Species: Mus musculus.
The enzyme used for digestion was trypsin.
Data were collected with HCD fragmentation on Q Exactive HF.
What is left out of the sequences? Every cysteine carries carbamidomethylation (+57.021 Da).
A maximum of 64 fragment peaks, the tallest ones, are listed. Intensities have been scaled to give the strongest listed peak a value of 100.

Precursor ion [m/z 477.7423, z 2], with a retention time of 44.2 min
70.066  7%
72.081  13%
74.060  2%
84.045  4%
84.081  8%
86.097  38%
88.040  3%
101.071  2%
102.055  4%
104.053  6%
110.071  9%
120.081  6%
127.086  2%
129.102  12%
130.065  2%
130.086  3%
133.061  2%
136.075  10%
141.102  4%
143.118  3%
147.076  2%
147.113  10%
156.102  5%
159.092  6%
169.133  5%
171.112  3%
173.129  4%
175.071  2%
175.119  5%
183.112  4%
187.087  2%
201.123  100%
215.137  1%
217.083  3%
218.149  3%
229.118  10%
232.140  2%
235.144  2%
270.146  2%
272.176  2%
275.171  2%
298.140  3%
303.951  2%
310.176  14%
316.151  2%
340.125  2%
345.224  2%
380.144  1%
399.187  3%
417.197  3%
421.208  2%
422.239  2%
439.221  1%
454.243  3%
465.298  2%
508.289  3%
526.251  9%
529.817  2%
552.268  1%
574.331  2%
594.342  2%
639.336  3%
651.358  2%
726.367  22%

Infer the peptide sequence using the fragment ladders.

The precursor, m/z 477.7423 with charge state 2+, has neutral mass 953.470 Da.

y series read C-terminus first; origin at water plus a proton (19.018):
y1 147.113: +128.095 = K
y2 310.176: +163.063 = Y
y3 439.221: +129.045 = E
y4 526.251: +87.030 = S
y5 639.336: +113.085 = L/I
y6 726.367: +87.031 = S
Last y -> MH+ (whole peptide): 228.11 = possibly D + L/I, or E + V, or M + P

The b-ion series, read from the N-terminus, with a start of 1.007 (one proton):
b2 229.118: +228.111 = possibly D + L/I, or E + V, or M + P
b3 316.151: +87.033 = S

These singly charged ions give only part of the sequence: {228.111}SLSEYK. Any L could be I.

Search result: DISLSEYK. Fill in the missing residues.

The gap of 228.111 is DI, calculated 228.111.
Calculated mass 953.471 Da; observed 953.470 Da.

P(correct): 0.99
Peaks accounted for:
  84.045 immonium E-H2O
  84.081 immonium K-NH3
  86.097 immonium L/I
  88.040 a1
  102.055 immonium E
  129.102 y1-H2O
  130.086 y1-NH3
  136.075 immonium Y
  147.113 y1
  201.123 a2
  217.083 int(SE)
  229.118 b2
  298.140 b3-H2O
  310.176 y2
  316.151 b3
  380.144 int(SEY)
  417.197 int(SLSE)
  421.208 y3-H2O
  439.221 y3
  526.251 y4
  639.336 y5
  726.367 y6